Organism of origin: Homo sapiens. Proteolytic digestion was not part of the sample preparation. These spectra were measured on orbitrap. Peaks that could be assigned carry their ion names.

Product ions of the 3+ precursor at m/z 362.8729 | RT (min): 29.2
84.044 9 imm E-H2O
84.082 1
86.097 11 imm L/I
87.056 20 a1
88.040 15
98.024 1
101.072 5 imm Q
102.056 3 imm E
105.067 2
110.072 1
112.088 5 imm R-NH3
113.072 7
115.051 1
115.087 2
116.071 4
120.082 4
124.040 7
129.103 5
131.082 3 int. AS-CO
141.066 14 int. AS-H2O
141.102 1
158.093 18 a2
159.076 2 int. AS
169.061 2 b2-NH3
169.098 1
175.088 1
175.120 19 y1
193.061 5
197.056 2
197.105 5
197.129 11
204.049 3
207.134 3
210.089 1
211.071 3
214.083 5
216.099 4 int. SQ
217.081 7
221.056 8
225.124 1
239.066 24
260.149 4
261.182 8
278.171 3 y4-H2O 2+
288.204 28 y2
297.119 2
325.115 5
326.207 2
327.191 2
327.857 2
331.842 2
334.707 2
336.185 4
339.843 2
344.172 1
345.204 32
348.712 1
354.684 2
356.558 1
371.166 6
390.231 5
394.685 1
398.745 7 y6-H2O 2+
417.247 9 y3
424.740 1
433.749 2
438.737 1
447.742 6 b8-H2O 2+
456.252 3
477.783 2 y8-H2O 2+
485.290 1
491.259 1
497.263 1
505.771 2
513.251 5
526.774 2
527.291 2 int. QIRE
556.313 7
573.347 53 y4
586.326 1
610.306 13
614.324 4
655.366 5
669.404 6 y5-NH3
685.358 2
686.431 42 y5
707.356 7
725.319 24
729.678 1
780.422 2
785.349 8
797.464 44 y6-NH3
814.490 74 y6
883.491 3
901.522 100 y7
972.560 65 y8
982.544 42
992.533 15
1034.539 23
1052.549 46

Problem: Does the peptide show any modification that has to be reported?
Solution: Negative.

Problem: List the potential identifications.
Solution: NASQIRELR (prob. 99%)

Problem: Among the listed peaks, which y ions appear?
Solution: y1, y2, y3, y4, y5, y6, y7 and y8.

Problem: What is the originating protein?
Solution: Endoplasmin (HSP90B1, P14625), residues 62 to 70.

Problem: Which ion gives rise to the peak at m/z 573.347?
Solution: Ion y4 is the peak at m/z 573.347: the last 4 residues (RELR), charge 1+.

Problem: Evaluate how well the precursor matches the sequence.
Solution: The expected m/z is 362.8720, making the error +2.5 ppm.